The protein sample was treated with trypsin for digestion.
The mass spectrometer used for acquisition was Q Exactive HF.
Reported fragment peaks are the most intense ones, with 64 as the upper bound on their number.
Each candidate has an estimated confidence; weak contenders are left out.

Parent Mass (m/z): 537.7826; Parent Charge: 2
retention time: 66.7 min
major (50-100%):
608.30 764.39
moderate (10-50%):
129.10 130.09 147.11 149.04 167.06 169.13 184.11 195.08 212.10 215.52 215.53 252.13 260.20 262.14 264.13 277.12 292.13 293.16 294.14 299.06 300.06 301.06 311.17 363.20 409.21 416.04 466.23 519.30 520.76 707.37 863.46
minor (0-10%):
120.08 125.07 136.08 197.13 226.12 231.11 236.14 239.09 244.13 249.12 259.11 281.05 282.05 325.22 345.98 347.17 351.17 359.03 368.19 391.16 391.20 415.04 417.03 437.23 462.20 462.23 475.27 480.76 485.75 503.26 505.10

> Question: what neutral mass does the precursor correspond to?
1073.551 Da = 2 × (m/z − 1.00728).

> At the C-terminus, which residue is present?
K = lysine.

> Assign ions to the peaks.
120.08 imm F
129.10 y1-H2O
130.09 y1-NH3
147.11 y1
169.13 int PV-CO
184.11 a2
195.08 b2-NH3
197.13 int PV
212.10 b2
244.13 y2-H2O
262.14 y2
293.16 b3-H2O
294.14 b3-NH3
311.17 b3
347.17 int AAGF
351.17 b4-NH3
368.19 b4
391.16 int AGFD
391.20 y3-H2O
409.21 y3
466.23 y4
480.76 y10++
608.30 y6
707.37 y7
764.39 y8
863.46 y9

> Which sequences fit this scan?
NPVGVAAGFDK (almost certain)

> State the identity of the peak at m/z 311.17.
Identity of m/z 311.17: b3 - the first 3 residues (NPV), charge 1+.